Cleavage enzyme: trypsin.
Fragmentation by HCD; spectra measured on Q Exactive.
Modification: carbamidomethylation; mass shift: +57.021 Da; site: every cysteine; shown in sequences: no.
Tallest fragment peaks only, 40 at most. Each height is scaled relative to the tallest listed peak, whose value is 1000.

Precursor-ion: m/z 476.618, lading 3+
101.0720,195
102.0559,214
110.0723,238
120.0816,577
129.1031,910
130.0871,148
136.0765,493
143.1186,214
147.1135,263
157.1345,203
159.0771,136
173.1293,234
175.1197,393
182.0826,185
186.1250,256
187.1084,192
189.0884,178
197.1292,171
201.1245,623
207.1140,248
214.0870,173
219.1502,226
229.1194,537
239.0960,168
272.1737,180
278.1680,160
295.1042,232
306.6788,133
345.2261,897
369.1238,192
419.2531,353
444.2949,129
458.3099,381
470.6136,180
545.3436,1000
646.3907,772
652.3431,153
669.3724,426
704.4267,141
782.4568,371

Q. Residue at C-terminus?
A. R, that is, arginine.

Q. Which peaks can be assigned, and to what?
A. 175.1197 -> y1 +R, 345.2261 -> y3 +GL, 458.3099 -> y4 +I, 545.3436 -> y5 +S, 646.3907 -> y6 +T, 278.1680 -> b5(2+), 306.6788 -> b6(2+) +G, 669.3724 -> b7 +G, 782.4568 -> b8 +L, 652.3431 -> b7-NH3, 470.6136 -> prec-H2O(3+), 101.0720 -> immonium Q

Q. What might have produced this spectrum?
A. KAINQGGLTSIGLR 99%

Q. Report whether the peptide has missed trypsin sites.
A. The chain stayed uncut after K1, which makes 1.

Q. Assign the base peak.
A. m/z 545.3436 is due to y5, that is, the last 5 residues (SIGLR), charge 1+.